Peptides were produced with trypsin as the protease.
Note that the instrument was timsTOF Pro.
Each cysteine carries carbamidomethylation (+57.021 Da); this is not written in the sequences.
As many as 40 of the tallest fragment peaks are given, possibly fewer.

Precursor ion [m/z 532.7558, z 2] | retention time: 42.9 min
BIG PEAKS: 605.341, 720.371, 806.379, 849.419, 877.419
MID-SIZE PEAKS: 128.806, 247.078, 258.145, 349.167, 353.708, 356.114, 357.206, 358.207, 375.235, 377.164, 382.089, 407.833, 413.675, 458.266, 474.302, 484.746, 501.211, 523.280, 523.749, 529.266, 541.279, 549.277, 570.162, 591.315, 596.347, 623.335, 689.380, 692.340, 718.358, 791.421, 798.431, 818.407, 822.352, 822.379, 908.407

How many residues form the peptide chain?
A total of 9 residues.

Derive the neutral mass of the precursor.
1063.497 Da, the result of (m/z minus 1.00728) times 2.

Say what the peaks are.
375.235: y3 +ISR
474.302: y4 +V
605.341: y5 +M
720.371: y6 +D
849.419: y7 +E
358.207: y3-NH3
523.749: precursor-H2O++

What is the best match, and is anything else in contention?
NTEDMVISR (99%)